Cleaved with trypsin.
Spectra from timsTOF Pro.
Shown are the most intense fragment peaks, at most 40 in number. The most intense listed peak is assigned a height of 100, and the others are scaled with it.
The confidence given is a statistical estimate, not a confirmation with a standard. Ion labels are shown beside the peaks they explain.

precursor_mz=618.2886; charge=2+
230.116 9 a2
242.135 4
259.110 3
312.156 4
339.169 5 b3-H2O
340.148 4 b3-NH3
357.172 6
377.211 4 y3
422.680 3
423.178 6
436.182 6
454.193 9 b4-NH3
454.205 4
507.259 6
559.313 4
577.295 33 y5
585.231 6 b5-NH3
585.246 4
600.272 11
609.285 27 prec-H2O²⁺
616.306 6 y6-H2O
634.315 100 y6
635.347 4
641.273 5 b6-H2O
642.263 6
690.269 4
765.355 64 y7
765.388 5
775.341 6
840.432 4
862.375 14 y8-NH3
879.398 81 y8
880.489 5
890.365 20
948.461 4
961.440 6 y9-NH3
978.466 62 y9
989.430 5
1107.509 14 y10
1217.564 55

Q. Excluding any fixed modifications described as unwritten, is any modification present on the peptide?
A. No, nothing to report.

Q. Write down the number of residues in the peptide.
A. A total of 11 residues.

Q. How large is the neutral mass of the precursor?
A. Applying (m/z − 1.00728) × 2 yields 1234.563 Da.

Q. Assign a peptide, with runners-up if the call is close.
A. QEVNMGAETTR, probability 0.99

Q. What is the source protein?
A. Complement C3-like (LOC116042833, A0A8C9WYS2, Sander lucioperca), residues 878 to 888.

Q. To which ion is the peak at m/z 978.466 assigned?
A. The peak at m/z 978.466 comes from y9, that is, the last 9 residues (VNMGAETTR), charge 1+.

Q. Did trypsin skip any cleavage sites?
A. None.